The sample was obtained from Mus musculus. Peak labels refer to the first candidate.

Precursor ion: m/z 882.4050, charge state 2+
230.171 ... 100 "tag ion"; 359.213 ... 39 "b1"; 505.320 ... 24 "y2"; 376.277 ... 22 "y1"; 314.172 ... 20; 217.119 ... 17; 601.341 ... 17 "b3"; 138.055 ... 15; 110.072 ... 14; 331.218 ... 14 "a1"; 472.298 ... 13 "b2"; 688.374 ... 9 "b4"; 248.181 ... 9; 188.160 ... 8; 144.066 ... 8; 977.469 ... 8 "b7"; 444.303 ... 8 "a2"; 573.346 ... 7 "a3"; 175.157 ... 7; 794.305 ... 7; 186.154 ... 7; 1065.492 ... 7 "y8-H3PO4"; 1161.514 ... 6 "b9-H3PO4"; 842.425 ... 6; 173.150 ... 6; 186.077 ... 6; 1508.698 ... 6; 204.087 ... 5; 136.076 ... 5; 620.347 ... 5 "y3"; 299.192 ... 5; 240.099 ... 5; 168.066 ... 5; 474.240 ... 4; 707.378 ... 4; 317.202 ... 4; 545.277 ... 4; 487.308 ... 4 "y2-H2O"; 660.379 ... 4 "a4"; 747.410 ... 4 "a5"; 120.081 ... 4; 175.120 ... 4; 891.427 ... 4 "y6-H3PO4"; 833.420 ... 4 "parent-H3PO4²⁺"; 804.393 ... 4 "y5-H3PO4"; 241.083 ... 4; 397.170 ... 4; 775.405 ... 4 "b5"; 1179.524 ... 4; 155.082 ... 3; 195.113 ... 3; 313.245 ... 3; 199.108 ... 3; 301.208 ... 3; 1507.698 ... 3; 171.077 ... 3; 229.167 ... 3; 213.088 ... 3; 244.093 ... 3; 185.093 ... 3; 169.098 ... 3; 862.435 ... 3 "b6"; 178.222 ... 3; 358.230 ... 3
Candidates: {"[+229.1629]-ELESSSDS[+79.9663]DEK[+229.1629]": "fair", "[+229.1629]-ELESSS[+79.9663]DSDEK[+229.1629]": "speculative"}
Localization is not certain.
Source protein: Protein HIRA (Hira, Q61666); Protein positions: 605-615; Protein's organism: Mus musculus